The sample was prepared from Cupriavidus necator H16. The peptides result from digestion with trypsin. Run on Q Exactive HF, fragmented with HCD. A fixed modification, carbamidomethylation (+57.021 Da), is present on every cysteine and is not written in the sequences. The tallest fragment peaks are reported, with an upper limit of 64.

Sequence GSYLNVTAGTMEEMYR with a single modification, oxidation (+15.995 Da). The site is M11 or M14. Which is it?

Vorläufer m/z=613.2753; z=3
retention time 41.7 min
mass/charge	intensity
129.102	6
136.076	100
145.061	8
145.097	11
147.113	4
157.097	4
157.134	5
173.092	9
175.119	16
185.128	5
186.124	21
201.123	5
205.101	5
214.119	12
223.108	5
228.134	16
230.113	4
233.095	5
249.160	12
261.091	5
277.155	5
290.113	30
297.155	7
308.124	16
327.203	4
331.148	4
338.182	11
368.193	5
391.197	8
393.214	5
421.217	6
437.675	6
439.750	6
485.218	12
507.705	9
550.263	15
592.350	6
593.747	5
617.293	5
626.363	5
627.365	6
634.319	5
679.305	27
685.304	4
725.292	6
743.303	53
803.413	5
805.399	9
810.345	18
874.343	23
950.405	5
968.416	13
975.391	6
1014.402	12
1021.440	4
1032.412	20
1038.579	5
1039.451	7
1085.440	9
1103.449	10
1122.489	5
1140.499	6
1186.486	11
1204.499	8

Putting the modification on M14 matches y3 at 485.218 and y5 at 743.303; putting it on M11 does not. The modification lies on M14, hence GSYLNVTAGTMEEM(ox)YR.

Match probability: 0.99
Fragment annotation:
y1: 175.119
y2: 338.182
y3: 485.218
y5: 743.303
y6: 874.343
y6^2: 437.675
y7: 975.391
y8: 1032.412
y9: 1103.449
y10: 1204.499
b2: 145.061
b3: 308.124
b6: 634.319
y3-CH4SO: 421.217
y4-CH4SO: 550.263
y5-CH4SO: 679.305
y5-H2O: 725.292
y6-CH4SO: 810.345
y8-CH4SO: 968.416
y8-H2O: 1014.402
y8-H2O^2: 507.705
y9-CH4SO: 1039.451
y9-H2O: 1085.440
y10-CH4SO: 1140.499
y10-H2O: 1186.486
y10-H2O^2: 593.747
b3-H2O: 290.113
b6-NH3: 617.293
internal-TA-CO: 145.097
internal-TA: 173.092
internal-NV-CO: 186.124
internal-VT: 201.123
internal-TM-CO: 205.101
internal-NV: 214.119
internal-LN: 228.134
internal-TAG: 230.113
internal-TM: 233.095
internal-YL-CO: 249.160
internal-ME: 261.091
internal-YL: 277.155
internal-LNV: 327.203
internal-YLN: 391.197
immonium Y: 136.076